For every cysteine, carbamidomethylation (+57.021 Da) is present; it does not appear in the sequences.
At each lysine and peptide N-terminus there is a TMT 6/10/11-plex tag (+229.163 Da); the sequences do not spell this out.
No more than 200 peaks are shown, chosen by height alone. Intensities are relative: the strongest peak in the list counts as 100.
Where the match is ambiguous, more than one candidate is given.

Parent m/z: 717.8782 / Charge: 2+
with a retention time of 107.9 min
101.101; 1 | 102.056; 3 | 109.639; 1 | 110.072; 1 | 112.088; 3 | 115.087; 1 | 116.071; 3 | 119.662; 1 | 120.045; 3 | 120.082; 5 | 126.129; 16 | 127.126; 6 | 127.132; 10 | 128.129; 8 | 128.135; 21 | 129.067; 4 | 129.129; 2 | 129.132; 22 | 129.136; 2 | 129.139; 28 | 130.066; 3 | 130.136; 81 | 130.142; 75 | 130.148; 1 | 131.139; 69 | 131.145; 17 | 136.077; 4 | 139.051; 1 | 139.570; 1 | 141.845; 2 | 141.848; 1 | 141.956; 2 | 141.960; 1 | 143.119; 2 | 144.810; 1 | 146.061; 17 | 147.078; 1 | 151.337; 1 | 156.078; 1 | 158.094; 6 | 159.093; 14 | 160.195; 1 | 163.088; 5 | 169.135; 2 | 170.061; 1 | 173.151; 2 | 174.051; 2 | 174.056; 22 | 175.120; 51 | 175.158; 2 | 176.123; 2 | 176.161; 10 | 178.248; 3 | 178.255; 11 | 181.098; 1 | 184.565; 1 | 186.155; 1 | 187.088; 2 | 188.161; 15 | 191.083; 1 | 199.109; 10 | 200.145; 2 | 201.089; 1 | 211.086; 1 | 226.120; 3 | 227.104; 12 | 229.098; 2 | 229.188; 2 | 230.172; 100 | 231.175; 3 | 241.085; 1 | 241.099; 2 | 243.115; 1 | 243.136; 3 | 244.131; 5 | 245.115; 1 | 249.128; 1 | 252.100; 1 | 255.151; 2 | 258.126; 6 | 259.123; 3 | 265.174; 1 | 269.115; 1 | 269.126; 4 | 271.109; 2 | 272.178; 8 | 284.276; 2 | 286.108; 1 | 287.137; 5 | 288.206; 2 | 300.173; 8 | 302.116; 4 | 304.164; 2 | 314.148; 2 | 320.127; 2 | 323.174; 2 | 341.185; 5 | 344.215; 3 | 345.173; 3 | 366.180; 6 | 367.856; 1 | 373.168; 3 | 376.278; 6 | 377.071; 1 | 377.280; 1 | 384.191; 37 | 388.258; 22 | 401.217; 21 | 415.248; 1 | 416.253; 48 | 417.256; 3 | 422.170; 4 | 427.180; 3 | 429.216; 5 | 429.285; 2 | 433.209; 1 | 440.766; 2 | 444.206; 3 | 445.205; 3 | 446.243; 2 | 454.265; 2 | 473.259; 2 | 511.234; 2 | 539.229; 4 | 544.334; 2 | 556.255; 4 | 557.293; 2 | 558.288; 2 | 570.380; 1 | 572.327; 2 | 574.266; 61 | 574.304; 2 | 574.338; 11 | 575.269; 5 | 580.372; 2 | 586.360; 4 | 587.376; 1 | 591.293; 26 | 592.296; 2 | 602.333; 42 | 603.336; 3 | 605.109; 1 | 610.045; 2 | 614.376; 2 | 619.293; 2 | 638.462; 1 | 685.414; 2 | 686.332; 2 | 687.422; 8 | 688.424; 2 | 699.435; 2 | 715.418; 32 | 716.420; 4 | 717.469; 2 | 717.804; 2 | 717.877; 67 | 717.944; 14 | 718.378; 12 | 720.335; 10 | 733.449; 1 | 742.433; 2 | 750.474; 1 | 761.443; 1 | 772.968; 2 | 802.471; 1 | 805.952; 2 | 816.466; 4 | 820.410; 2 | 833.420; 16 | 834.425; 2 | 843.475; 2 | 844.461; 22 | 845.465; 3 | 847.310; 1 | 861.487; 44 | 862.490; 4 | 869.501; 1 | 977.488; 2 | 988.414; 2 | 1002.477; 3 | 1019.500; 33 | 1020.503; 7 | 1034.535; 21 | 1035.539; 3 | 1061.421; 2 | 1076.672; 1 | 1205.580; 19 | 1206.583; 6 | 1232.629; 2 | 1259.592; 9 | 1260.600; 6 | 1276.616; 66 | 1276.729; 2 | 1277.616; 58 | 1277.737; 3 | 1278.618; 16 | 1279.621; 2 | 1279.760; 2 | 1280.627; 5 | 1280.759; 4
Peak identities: 175.120 y1 +R, 304.164 y2 +E, 401.217 y3 +P, 591.293 y4 +W(kyn), 720.335 y5 +E, 833.420 y6 +L, 1019.500 y7 +W, 416.253 b1 +W, 602.333 b2 +W, 715.418 b3 +L, 844.461 b4 +E, 1034.535 b5 +W(kyn), 158.094 y1-NH3, 287.137 y2-NH3, 384.191 y3-NH3, 574.266 y4-NH3, 1002.477 y7-NH3, 388.258 a1, 574.338 a2, 687.422 a3, 816.466 a4, 717.877 prec^2+, 199.109 int. PE-CO, 227.104 int. PE, 243.136 int. LE, 272.178 int. WL-CO, 300.173 int. WL, 302.116 int. EW(kyn)-H2O, 320.127 int. EW(kyn), 429.216 int. WLE, 433.209 int. LEW(kyn), 619.293 int. WLEW(kyn), 102.056 imm(E), 112.088 imm(R-NH3), 159.093 imm(W), 230.172 tag ion, 126.129 reporter, 127.126 reporter, 127.132 reporter, 128.129 reporter, 128.135 reporter, 129.129 reporter, 129.132 reporter, 129.136 reporter, 129.139 reporter, 130.136 reporter, 130.142 reporter, 130.148 reporter, 131.139 reporter, 131.145 reporter, 176.123 y1 iso1, 231.175 tag ion iso1, 417.256 b1 iso1, 575.269 y4-NH3 iso1, 592.296 y4 iso1, 603.336 b2 iso1, 688.424 a3 iso1, 716.420 b3 iso1, 718.378 prec^2+ iso1, 834.425 y6 iso1, 845.465 b4 iso1, 1020.503 y7 iso1, 1035.539 b5 iso1
Call: WWLEW(kyn)PER - 90%
Mods: oxidation to kynurenine on W5; Formula: C67[13C]4H96N15[15N]O16; Precursor mass error: +8.6 ppm; Explained intensity: 66%; From protein: Reductive dehalogenase (Dhaf_0713, B8FVZ1); Protein positions: 444-451; Protein's organism: Desulfitobacterium hafniense; Order not fixed by the main ion series: none

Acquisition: The sample is from Desulfitobacterium hafniense DCB-2. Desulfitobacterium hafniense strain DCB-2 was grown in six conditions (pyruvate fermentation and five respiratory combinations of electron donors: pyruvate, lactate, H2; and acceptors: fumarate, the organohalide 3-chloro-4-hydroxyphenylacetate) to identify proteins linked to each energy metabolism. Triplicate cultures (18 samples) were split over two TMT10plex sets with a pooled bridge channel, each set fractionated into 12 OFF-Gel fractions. Conditions of this sample: strain: DCB-2; material: cells; extract: OFF-Gel peptide fraction; fraction: 02. The protease used was trypsin. These are HCD spectra acquired on Orbitrap Fusion Lumos.